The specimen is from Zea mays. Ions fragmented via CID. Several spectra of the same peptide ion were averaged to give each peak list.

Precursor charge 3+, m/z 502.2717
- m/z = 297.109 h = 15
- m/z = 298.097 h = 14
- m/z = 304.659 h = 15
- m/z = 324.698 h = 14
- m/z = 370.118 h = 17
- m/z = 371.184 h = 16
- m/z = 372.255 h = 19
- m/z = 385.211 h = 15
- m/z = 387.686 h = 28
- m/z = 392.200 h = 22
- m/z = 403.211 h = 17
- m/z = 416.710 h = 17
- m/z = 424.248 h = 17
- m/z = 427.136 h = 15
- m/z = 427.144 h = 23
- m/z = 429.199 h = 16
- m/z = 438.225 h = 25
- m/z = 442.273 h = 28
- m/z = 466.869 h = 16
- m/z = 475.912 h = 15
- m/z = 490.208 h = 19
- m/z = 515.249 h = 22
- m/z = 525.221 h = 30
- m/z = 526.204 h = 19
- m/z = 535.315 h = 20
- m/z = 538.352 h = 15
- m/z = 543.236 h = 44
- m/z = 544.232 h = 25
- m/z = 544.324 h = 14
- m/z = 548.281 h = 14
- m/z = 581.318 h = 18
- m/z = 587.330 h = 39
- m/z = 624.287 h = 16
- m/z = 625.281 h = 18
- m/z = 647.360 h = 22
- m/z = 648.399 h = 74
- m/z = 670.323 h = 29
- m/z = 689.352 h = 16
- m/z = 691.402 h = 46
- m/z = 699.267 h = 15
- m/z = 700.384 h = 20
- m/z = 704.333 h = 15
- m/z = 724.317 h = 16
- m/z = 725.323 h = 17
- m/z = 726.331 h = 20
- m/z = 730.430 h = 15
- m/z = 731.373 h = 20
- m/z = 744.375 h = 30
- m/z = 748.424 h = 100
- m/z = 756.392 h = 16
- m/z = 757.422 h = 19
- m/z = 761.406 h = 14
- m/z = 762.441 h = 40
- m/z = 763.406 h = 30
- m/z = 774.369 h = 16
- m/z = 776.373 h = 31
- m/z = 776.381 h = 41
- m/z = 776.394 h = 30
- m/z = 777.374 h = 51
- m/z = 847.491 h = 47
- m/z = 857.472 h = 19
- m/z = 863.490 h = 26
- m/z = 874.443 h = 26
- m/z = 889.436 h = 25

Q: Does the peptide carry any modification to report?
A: No, nothing to report.

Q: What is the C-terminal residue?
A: That is lysine (K).

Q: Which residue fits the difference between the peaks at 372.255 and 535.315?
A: Spacing 163.060 -> tyrosine (Y), residue mass 163.063.

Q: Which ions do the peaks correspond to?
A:
  324.698 y5 2+
  370.118 b3-NH3
  372.255 y3
  427.144 b4-NH3
  525.221 b5-H2O
  526.204 b5-NH3
  535.315 y4
  543.236 b5
  544.232 b5 iso1
  624.287 b6-H2O
  625.281 b6-NH3
  648.399 y5
  725.323 b7-H2O
  726.331 b7-NH3
  762.441 y6
  863.490 y7

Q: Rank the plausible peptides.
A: QEEGVVTNLYKPK (99%)

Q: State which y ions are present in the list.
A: y3, y4, y5, y6 and y7.

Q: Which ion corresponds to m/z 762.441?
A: The peak at m/z 762.441 comes from y6, that is, the last 6 residues (NLYKPK), charge 1+.

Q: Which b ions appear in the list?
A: b5.